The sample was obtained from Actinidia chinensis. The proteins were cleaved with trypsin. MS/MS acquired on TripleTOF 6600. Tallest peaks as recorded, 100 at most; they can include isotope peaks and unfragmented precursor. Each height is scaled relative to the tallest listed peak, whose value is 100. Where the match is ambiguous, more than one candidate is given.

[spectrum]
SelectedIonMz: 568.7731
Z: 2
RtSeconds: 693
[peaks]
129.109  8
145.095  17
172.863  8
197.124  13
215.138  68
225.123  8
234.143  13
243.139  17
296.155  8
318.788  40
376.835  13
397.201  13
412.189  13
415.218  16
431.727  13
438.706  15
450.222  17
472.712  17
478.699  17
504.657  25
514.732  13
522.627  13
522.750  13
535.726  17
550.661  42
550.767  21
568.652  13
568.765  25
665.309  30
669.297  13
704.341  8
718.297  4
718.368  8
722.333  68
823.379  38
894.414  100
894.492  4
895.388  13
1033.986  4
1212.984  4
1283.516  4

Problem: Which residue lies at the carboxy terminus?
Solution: Lysine, written K.

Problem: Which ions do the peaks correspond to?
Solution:
ion	m/z
y2	234.143
y4	450.222
y6	665.309
y7	722.333
y8	823.379
y8++	412.189
y9	894.414
b4	415.218
y9-H2O++	438.706
b2-H2O	225.123
b3-H2O	296.155
b4-H2O	397.201
a2	215.138

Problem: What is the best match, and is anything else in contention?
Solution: EIATGSQSESK [99%]